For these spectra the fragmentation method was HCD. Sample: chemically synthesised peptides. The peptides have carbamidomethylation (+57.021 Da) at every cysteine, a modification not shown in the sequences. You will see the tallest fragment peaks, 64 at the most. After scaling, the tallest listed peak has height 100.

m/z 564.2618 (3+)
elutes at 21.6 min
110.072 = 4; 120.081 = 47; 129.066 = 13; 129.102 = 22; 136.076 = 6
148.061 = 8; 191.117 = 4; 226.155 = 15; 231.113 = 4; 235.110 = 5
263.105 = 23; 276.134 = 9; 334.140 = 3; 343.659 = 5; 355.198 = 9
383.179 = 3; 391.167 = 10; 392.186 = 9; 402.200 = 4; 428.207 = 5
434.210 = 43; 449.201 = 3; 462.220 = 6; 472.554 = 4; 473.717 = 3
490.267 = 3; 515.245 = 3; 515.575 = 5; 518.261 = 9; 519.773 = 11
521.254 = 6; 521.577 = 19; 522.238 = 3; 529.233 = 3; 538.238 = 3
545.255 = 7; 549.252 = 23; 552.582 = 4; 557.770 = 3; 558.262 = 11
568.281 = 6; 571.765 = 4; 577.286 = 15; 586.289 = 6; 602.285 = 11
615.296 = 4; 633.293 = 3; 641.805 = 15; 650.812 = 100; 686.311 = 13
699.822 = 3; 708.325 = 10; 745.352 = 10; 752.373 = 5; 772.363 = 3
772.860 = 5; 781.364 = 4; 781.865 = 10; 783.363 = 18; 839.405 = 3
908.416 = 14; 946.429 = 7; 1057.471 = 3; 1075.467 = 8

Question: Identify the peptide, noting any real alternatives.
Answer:
  GAFDPKEYPHSAKDE (confidence 99%)

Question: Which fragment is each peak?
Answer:
m/z 110.072: H immonium
m/z 120.081: F immonium
m/z 129.066: b2
m/z 136.076: Y immonium
m/z 148.061: y1
m/z 226.155: PK internal
m/z 235.110: FD-28 internal
m/z 263.105: FD internal
m/z 276.134: b3
m/z 334.140: AFD internal
m/z 343.659: y6^2
m/z 355.198: PKE internal
m/z 383.179: y7-18^2
m/z 392.186: y7^2
m/z 402.200: SAKD internal
m/z 462.220: y4
m/z 472.554: y12^3
m/z 473.717: y8^2
m/z 518.261: PKEY internal
m/z 521.577: y13^3
m/z 529.233: y9-18^2
m/z 538.238: y9^2
m/z 545.255: y14^3
m/z 549.252: y5
m/z 558.262: parent-18^3
m/z 571.765: b10^2
m/z 602.285: y10^2
m/z 686.311: y6
m/z 708.325: y12^2
m/z 745.352: b7
m/z 752.373: PKEYPH internal
m/z 772.363: b14^2
m/z 772.860: y13-18^2
m/z 781.865: y13^2
m/z 783.363: y7
m/z 908.416: b8
m/z 946.429: y8
m/z 1075.467: y9